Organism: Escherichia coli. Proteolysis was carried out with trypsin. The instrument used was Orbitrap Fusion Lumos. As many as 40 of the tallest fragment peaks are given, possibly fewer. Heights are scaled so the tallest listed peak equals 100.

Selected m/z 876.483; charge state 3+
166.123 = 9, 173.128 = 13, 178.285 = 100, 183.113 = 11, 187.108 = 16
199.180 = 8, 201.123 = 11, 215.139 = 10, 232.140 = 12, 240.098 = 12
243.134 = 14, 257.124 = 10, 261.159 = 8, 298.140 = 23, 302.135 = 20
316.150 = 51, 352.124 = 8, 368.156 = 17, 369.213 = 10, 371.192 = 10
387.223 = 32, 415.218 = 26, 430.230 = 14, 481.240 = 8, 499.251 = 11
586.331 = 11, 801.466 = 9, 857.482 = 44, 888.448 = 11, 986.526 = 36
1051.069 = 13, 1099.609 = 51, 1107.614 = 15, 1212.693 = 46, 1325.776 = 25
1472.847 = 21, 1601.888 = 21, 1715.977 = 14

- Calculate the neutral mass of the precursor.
  2626.427 Da, i.e. (m/z − 1.00728) × 3.

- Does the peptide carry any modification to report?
  No, there is none to report.

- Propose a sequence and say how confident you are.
  1) LSDVIEQQLEFLILEGTLRPGEK: firm, 99%

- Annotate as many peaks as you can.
  173.128 is a2; 183.113 is b2-H2O; 201.123 is b2; 215.139 is internal TL; 243.134 is internal IE; 257.124 is internal QQ; 261.159 is internal FL; 298.140 is b3-H2O; 302.135 is internal SDV; 316.150 is b3; 371.192 is internal IEQ; 387.223 is a4; 415.218 is b4; 430.230 is y4; 499.251 is internal IEQQ; 586.331 is y5; 857.482 is y8; 986.526 is y9; 1099.609 is y10; 1212.693 is y11; 1325.776 is y12; 1472.847 is y13; 1601.888 is y14